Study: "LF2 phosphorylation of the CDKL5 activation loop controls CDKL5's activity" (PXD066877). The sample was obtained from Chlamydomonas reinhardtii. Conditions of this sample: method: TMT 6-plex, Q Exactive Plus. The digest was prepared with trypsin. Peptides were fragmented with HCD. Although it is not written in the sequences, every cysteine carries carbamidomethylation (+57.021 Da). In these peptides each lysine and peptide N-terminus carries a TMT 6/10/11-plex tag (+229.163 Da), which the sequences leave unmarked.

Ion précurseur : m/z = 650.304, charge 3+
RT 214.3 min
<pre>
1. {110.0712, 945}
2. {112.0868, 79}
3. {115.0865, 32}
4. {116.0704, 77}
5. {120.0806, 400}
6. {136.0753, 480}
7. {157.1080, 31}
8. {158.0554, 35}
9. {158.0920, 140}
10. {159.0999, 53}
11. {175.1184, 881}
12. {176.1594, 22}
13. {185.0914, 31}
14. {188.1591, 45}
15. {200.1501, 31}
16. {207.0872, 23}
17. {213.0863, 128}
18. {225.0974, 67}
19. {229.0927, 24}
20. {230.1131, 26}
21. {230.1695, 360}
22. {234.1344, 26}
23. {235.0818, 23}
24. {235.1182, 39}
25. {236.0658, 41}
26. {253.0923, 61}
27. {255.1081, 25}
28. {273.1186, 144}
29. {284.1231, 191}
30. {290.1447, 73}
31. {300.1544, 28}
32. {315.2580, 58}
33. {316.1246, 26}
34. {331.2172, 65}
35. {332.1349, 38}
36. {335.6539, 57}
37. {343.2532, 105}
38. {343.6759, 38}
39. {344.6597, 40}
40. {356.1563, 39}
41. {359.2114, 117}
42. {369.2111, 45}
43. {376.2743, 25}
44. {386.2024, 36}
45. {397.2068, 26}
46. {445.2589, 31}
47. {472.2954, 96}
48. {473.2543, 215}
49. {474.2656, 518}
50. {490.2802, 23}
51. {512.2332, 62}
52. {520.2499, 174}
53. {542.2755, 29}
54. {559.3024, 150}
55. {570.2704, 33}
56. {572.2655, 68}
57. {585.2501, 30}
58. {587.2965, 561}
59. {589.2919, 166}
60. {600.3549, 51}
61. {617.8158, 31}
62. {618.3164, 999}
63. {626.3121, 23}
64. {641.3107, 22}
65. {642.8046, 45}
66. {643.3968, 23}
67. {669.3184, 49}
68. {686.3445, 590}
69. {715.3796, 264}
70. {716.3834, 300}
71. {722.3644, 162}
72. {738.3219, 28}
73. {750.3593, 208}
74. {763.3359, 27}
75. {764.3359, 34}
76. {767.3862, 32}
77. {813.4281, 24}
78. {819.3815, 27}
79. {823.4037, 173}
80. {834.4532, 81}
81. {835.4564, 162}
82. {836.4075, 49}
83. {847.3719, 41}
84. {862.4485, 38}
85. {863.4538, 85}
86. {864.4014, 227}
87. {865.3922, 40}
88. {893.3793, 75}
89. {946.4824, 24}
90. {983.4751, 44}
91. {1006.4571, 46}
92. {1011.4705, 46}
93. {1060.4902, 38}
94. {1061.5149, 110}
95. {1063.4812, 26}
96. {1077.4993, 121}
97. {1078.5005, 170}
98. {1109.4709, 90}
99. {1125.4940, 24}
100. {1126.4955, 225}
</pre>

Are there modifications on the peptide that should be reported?
Negative.

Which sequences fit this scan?
ENNYNFDHPDALDR
Estimated confidence: 99%

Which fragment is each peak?
* 110.07 = immonium H
* 112.09 = immonium R-NH3
* 120.08 = immonium F
* 136.08 = immonium Y
* 157.11 = y1-H2O
* 158.09 = y1-NH3
* 175.12 = y1
* 185.09 = internal-PD-CO
* 213.09 = internal-PD
* 225.10 = internal-DH-CO
* 229.09 = internal-NN
* 230.17 = intact tag
* 235.12 = internal-HP
* 253.09 = internal-DH
* 273.12 = y2-NH3
* 284.12 = internal-PDA
* 290.14 = y2
* 300.15 = internal-DAL
* 331.22 = a1
* 343.68 = y6^2+
* 359.21 = b1
* 386.20 = y3-NH3
* 397.21 = internal-PDAL
* 445.26 = a2
* 473.25 = b2
* 474.27 = y4
* 512.23 = internal-PDALD
* 559.30 = a3
* 570.27 = b3-NH3
* 572.27 = y5-NH3
* 587.30 = b3
* 589.29 = y5
* 669.32 = y6-NH3
* 686.34 = y6
* 722.36 = a4
* 738.32 = b10^2+
* 750.36 = b4
* 823.40 = y7
* 836.41 = a5
* 847.37 = b5-NH3
* 864.40 = b5
* 983.48 = a6
* 1011.47 = b6
* 1109.47 = b7-NH3
* 1126.50 = b7

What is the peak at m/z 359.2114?
m/z 359.2114 represents b1, namely the first residue (E), charge 1+.